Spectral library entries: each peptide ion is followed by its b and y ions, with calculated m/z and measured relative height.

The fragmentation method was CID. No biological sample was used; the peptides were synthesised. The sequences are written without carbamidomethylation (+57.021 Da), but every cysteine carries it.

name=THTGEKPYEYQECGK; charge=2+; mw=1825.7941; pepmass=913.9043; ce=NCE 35
# Ion m/z	Relative	annotation
340.162	0.08	b3
364.165	0.08	y3
397.183	0.01	b4
457.190	0.01	y7++
457.722	0.01	b8++
493.208	0.05	y4
522.243	0.01	b9++
526.226	0.17	b5
621.266	0.10	y5
651.295	0.03	y10++
654.321	0.20	b6
715.816	0.02	y11++
732.326	0.03	b12++
744.327	0.02	y12++
784.329	0.19	y6
794.851	0.33	y13++
812.341	0.07	b13++
840.852	0.02	b14++
863.380	0.05	y14++
1043.479	0.19	b9
1076.435	0.04	y8
1173.488	1.00	y9
1206.543	0.07	b10
1301.583	0.21	y10
1334.601	0.07	b11
1430.626	0.04	y11
1463.644	0.11	b12
1487.647	0.22	y12
1588.695	0.14	y13
1623.674	0.01	b13
1680.696	0.01	b14

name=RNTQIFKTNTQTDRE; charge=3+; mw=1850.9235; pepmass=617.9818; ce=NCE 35
# Ion m/z	Relative	annotation
210.098	0.01	y3++
250.632	0.01	b4++
271.151	0.02	b2
304.162	0.31	y2
307.174	0.02	b5++
324.651	0.01	y5++
372.199	0.03	b3
375.175	0.01	y6++
380.709	0.01	b6++
419.188	0.07	y3
432.196	0.01	y7++
444.756	0.04	b7++
482.720	0.08	y8++
495.280	0.28	b8++
500.258	0.34	b4
520.236	0.34	y4
546.768	0.12	y9++
552.301	0.27	b9++
602.825	0.06	b10++
613.342	0.02	b5
620.302	0.01	y10++
648.295	0.34	y5
666.855	0.05	b11++
717.378	0.02	b12++
740.873	0.01	y12++
749.342	0.62	y6
760.410	1.00	b6
774.892	0.55	b13++
791.397	0.03	y13++
848.418	0.09	y14++
852.942	0.03	b14++
863.385	0.57	y7
888.505	0.66	b7
964.433	0.64	y8
989.553	0.03	b8
1092.528	0.11	y9
1103.596	0.01	b9
1204.643	0.01	b10
1239.596	0.04	y10
1332.702	0.01	b11
1352.680	0.01	y11
1581.787	0.01	y13

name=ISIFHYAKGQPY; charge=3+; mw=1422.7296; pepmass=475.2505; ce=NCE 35
# Ion m/z	Relative	annotation
182.081	0.07	y1
201.123	0.11	b2
279.134	0.11	y2
299.671	0.01	b5++
314.207	0.01	b3
332.177	0.01	y6++
381.203	0.01	b6++
407.193	0.01	y3
413.708	0.04	y7++
461.276	0.03	b4
464.214	0.07	y4
482.238	0.07	y8++
509.279	0.01	b9++
555.772	0.19	y9++
573.309	0.09	b10++
592.309	0.01	y5
598.335	0.04	b5
612.314	1.00	y10++
621.835	0.14	b11++
655.830	0.70	y11++
663.346	0.02	y6
761.398	0.01	b6
826.409	0.03	y7
832.435	0.01	b7
960.530	0.01	b8
963.468	0.01	y8
1110.537	0.01	y9

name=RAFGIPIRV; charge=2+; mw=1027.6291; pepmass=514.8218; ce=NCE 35
# Ion m/z	Relative	annotation
216.621	0.01	b4++
228.146	0.03	b2
242.666	0.01	y4++
274.187	0.01	y2
299.208	0.01	y5++
321.690	0.02	b6++
327.719	0.01	y6++
375.214	0.02	b3
378.232	0.01	b7++
387.271	0.02	y3
484.324	0.22	y4
545.319	1.00	b5
597.408	0.04	y5
642.372	0.02	b6
654.430	0.10	y6
755.456	0.48	b7
801.498	0.22	y7
872.535	0.32	y8
911.557	0.01	b8

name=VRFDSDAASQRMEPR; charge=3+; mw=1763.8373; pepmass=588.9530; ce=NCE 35
# Ion m/z	Relative	annotation
175.119	0.02	y1
201.111	0.01	y3++
202.126	0.01	b3++
256.177	0.01	b2
259.640	0.01	b4++
266.631	0.01	y4++
272.172	0.35	y2
303.156	0.01	b5++
344.682	0.01	y5++
360.669	0.01	b6++
396.188	0.01	b7++
401.214	0.02	y3
403.245	0.01	b3
408.711	0.01	y6++
452.227	0.01	y7++
475.222	0.01	b9++
487.745	0.01	y8++
518.272	0.08	b4
532.255	0.03	y4
539.252	0.01	b10++
580.777	0.01	y10++
605.304	0.01	b5
617.302	0.03	b11++
624.294	0.06	y11++
681.807	0.01	y12++
682.822	0.07	b12++
688.356	0.01	y5
720.331	0.23	b6
747.344	1.00	b13++
755.341	0.10	y13++
791.368	0.02	b7
795.870	0.02	b14++
816.414	0.01	y6
833.392	0.01	y14++
862.405	0.02	b8
903.447	0.01	y7
949.437	0.01	b9
974.484	0.01	y8
1045.521	0.01	y9
1077.496	0.01	b10
1160.548	0.01	y10
1233.597	0.01	b11
1364.638	0.01	b12

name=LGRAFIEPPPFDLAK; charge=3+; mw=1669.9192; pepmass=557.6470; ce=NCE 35
# Ion m/z	Relative	annotation
171.113	0.01	b2
199.629	0.01	b4++
218.150	0.01	y2
223.634	0.01	y4++
273.163	0.01	b5++
297.168	0.01	y5++
327.214	0.02	b3
329.705	0.02	b6++
331.234	0.01	y3
345.695	0.01	y6++
394.221	0.24	y7++
394.227	0.24	b7++
398.251	0.01	b4
442.747	1.00	y8++
442.753	1.00	b8++
446.261	0.01	y4
491.279	0.07	b9++
507.269	0.03	y9++
545.319	0.03	b5
593.329	0.01	y5
613.340	0.01	b11++
637.345	0.01	y11++
658.404	0.07	b6
670.854	0.01	b12++
672.864	0.01	y12++
690.382	0.06	y6
727.396	0.01	b13++
750.914	0.01	y13++
762.914	0.01	b14++
779.425	0.01	y14++
787.435	0.64	y7
787.446	0.64	b7
884.488	0.26	y8
884.499	0.26	b8
1013.530	0.01	y9
1225.673	0.01	b11

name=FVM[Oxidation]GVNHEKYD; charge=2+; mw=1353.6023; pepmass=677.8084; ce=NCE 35
# Ion m/z	Relative	annotation
247.144	0.04	b2
297.108	0.14	y2
346.156	0.01	y5++
394.180	0.10	b3
401.189	0.01	b7++
403.177	0.02	y6++
425.203	0.10	y3
451.201	0.04	b4
481.222	0.01	y8++
529.758	0.18	b9++
550.269	0.06	b5
554.246	0.08	y4
554.740	0.41	y9++
604.274	0.07	y10++
611.290	1.00	b10++
664.312	0.03	b6
691.305	0.05	y5
801.371	0.09	b7
805.348	0.14	y6
904.416	0.03	y7
930.414	0.14	b8
961.437	0.19	y8
1058.509	0.19	b9
1108.473	0.09	y9
1207.541	0.01	y10
1221.572	0.01	b10

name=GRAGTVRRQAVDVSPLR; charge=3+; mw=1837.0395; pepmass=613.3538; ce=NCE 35
# Ion m/z	Relative	annotation
175.119	0.03	y1
214.130	0.03	b2
222.122	0.01	b5++
285.167	0.01	b3
286.182	0.01	y5++
288.203	0.01	y2
342.188	0.01	b4
349.706	0.01	b7++
385.256	0.03	y3
393.229	0.01	y7++
427.757	0.16	b8++
472.288	0.02	y4
491.786	0.06	b9++
492.777	0.04	y9++
527.305	0.03	b10++
542.305	0.09	b6
570.828	0.18	y10++
571.356	1.00	y5
576.839	0.09	b11++
634.353	0.47	b12++
648.878	0.01	y11++
683.887	0.01	b13++
686.383	0.07	y6
698.406	0.10	b7
698.413	0.10	y12++
727.403	0.02	b14++
748.936	0.04	y13++
775.929	0.01	b15++
777.447	0.02	y14++
785.452	0.05	y7
812.966	0.12	y15++
832.471	0.38	b16++
854.507	0.01	b8
856.489	0.04	y8
982.565	0.01	b9
984.547	0.06	y9
1140.648	0.01	y10

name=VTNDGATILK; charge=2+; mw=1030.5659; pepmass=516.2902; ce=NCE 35
# Ion m/z	Relative	annotation
147.113	0.01	y1
201.123	0.24	b2
260.197	0.07	y2
273.186	0.01	y5++
315.166	0.02	b3
359.211	0.01	y7++
373.281	0.04	y3
416.232	0.10	y8++
430.193	0.14	b4
466.756	0.22	y9++
474.329	0.10	y4
487.215	0.01	b5
545.366	0.04	y5
558.252	0.02	b6
602.387	0.26	y6
659.299	0.01	b7
717.414	0.18	y7
772.384	0.03	b8
831.457	1.00	y8
885.468	0.04	b9
932.505	0.15	y9

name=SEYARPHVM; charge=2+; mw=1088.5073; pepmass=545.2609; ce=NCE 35
# Ion m/z	Relative	annotation
217.082	0.14	b2
242.123	0.01	y4++
249.127	0.12	y2
304.145	0.01	b5++
320.173	0.01	y5++
380.145	0.08	b3
386.186	0.03	y3
421.201	0.85	b7++
437.224	0.37	y7++
451.182	0.04	b4
470.735	1.00	b8++
483.238	0.21	y4
607.283	0.34	b5
639.340	0.15	y5
704.336	0.02	b6
710.377	0.24	y6
841.395	0.54	b7
873.440	0.36	y7
940.464	0.04	b8
1002.483	0.01	y8

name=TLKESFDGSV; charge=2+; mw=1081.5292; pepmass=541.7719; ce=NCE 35
# Ion m/z	Relative	annotation
205.118	0.08	y2
215.139	0.30	b2
262.140	0.06	y3
280.158	0.01	b5++
343.234	0.07	b3
353.692	0.01	b6++
377.167	0.09	y4
411.206	0.03	b7++
434.706	0.01	y8++
439.716	0.05	b8++
472.277	0.08	b4
483.232	0.66	b9++
491.248	0.03	y9++
524.235	0.29	y5
559.309	0.15	b5
611.267	0.06	y6
706.377	0.25	b6
740.310	0.21	y7
821.404	0.25	b7
868.405	1.00	y8
878.425	0.17	b8
965.457	0.27	b9
981.489	0.02	y9

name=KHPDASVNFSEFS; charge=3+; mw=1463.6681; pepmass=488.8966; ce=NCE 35
# Ion m/z	Relative	annotation
182.111	0.01	b3++
239.624	0.01	b4++
253.118	0.04	y2
266.161	0.01	b2
275.143	0.01	b5++
318.659	0.01	b6++
363.214	0.01	b3
368.193	0.08	b7++
382.161	0.01	y3
425.214	0.05	b8++
498.749	0.03	b9++
542.265	0.01	b10++
549.278	0.01	b5
606.786	0.20	b11++
616.261	0.02	y5
636.310	0.01	b6
668.794	0.02	y12++
680.320	1.00	b12++
730.304	0.01	y6
735.378	0.02	b7
829.373	0.01	y7
849.421	0.01	b8
987.442	0.01	y9
996.490	0.01	b9
1102.469	0.01	y10
1212.564	0.01	b11